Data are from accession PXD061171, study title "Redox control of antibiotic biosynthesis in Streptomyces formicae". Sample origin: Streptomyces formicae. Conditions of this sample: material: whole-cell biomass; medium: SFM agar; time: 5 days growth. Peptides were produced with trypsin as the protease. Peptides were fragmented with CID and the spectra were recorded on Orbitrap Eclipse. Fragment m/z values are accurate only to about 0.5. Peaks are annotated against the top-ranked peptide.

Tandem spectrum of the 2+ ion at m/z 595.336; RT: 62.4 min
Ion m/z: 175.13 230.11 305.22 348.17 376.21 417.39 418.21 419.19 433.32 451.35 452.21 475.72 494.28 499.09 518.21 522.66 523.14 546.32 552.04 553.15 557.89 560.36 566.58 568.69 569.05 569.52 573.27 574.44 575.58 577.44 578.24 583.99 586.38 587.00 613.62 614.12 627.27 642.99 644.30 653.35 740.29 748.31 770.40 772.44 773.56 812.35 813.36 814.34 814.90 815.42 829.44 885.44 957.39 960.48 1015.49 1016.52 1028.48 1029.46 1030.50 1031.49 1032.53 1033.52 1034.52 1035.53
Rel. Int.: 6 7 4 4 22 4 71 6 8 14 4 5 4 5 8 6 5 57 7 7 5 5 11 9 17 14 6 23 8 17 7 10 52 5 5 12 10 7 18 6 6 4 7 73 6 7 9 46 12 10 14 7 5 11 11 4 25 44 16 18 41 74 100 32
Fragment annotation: 175.13 = y1+, 348.17 = a1+, 376.21 = b1+, 418.21 = y3+, 419.19 = y3+ iso1, 433.32 = b2+, 546.32 = b3+, 586.38 = prec-H2O++, 627.27 = y5-NH3+, 644.30 = y5+, 740.29 = y6-NH3+, 772.44 = b5+, 773.56 = b5+ iso1, 814.34 = y7+, 829.44 = b6+, 1015.49 = b7+, 1016.52 = b7+ iso1
Proposed sequence: [+304.2071]-AGLPEGWR
Est. probability: 99%
PTMs: a TMTpro tag on the N-terminus; Theoretical neutral mass: 1188.6576 Da; Explained intensity: 38%; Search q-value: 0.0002; Organism: Streptomyces formicae; Precursor neutral mass: 1188.657 Da